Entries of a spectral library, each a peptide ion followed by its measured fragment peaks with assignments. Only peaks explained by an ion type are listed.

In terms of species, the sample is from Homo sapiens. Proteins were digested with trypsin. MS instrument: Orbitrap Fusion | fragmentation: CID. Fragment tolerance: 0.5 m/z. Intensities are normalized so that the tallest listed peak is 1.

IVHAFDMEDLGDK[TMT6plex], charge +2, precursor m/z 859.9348
(322.1,0.07) = a3;
(350.2,0.11) = b3;
(376.2,0.24) = y1;
(421.3,0.14) = b4;
(540.2,0.08) = a5;
(548.2,0.30) = y3;
(568.3,0.25) = b5;
(661.4,0.29) = y4;
(683.3,0.17) = b6;
(753.8,1.00) = y11^2+;
(776.5,0.24) = y5;
(803.3,0.10) = y12^2+;
(814.3,0.12) = b7;
(851.3,0.66) = precursor-H2O^2+;
(905.4,0.24) = y6;
(943.3,0.22) = b8;
(944.4,0.07) = b8 isotope;
(1036.5,0.31) = y7;
(1058.4,0.27) = b9;
(1151.5,0.47) = y8;
(1171.4,0.25) = b10;
(1228.6,0.10) = b11;
(1298.5,0.52) = y9;
(1299.3,0.11) = y9 isotope;
(1343.5,0.24) = b12;
(1369.5,0.36) = y10
Chance of being right: 99%

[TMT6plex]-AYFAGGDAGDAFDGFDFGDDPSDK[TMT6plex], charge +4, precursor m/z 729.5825
(338.2,0.26) = y4^2+;
(376.2,0.25) = y1;
(473.2,0.10) = y2-H2O;
(577.9,0.37) = b10^2+;
(611.3,0.13) = b3;
(613.2,0.97) = b11^2+ or y9^2+;
(675.3,0.21) = y4;
(682.3,0.16) = b4;
(686.6,0.41) = b12^2+ or y10^2+;
(711.4,0.20) = a5;
(714.8,0.37) = y11^2+;
(744.3,0.11) = b13^2+;
(772.4,0.53) = y12^2+;
(845.9,1.00) = y13^2+;
(881.2,0.17) = y14^2+;
(911.4,0.13) = b7;
(939.1,0.10) = y15^2+;
(967.5,0.34) = y16^2+;
(977.4,0.13) = b17^2+;
(982.4,0.10) = b8;
(1006.0,0.11) = b18^2+;
(1154.3,0.07) = b10;
(1225.5,0.08) = b11
Chance of being right: 99%

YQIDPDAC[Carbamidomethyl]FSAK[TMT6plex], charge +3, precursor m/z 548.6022
(267.8,0.11) = y3^2+;
(292.1,0.09) = b2;
(341.2,0.16) = y4^2+;
(376.2,1.00) = y1;
(402.3,0.06) = b7^2+;
(405.2,0.08) = b3;
(421.2,0.17) = y5^2+;
(447.3,0.54) = y2;
(448.2,0.10) = y2 isotope;
(482.2,0.21) = b8^2+;
(520.2,0.16) = b4;
(521.2,0.04) = b4 isotope;
(534.3,0.65) = y3;
(535.3,0.13) = y3 isotope;
(542.6,0.83) = precursor-H2O^3+;
(555.7,0.24) = b9^2+;
(562.8,0.14) = y8^2+;
(590.2,0.25) = b10-H2O^2+;
(599.3,0.66) = b10^2+;
(620.5,0.13) = y9^2+;
(625.9,0.99) = b11-H2O^2+;
(634.9,0.45) = b11^2+;
(676.8,0.10) = y10^2+;
(681.3,0.15) = y4;
(803.3,0.11) = b7;
(963.3,0.22) = b8;
(964.3,0.11) = b8 isotope;
(1110.4,0.09) = b9;
(1111.4,0.06) = b9 isotope
Chance of being right: 99%

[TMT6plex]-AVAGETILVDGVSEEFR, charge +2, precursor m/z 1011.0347
(471.3,0.11) = b3;
(657.3,0.09) = b5;
(740.3,0.13) = b6-H2O;
(758.3,0.20) = b6;
(823.3,1.00) = y7;
(824.2,0.16) = y7 isotope;
(853.3,0.12) = b7-H2O;
(871.4,0.22) = b7;
(938.3,0.10) = y8;
(984.5,0.36) = b8;
(1001.9,0.21) = precursor-H2O^2+;
(1037.3,0.15) = y9;
(1038.1,0.12) = y9 isotope;
(1083.6,0.29) = b9;
(1150.5,0.32) = y10;
(1198.6,0.97) = b10;
(1354.7,0.11) = b12;
(1364.6,0.21) = y12;
(1550.7,0.19) = y14;
(1621.7,0.27) = y15;
(1699.9,0.12) = b15;
(1720.8,0.10) = y16
Chance of being right: 90%

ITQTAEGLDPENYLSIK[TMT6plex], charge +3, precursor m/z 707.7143
(376.2,0.66) = y1;
(377.2,0.11) = y1 isotope;
(489.3,0.35) = y2;
(490.3,0.10) = y2 isotope;
(515.2,0.06) = b5;
(576.4,0.62) = y3;
(577.4,0.23) = y3 isotope;
(588.0,0.09) = y8-H2O^2+;
(597.2,0.36) = y8^2+;
(644.3,0.10) = b6;
(645.4,0.12) = y9-H2O^2+;
(654.5,1.00) = y9^2+;
(673.3,0.05) = a7;
(689.4,0.12) = y4;
(717.1,0.36) = b13^2+;
(739.6,0.22) = y11^2+;
(773.6,0.49) = b14^2+;
(796.4,0.09) = b8-H2O;
(797.4,0.11) = b8-NH3;
(804.0,0.18) = y12^2+;
(808.0,0.17) = b15-H2O^2+;
(814.4,0.29) = b8;
(816.5,0.34) = b15^2+;
(873.7,0.21) = b16^2+;
(890.5,0.05) = y14^2+;
(929.4,0.16) = b9
Chance of being right: 99%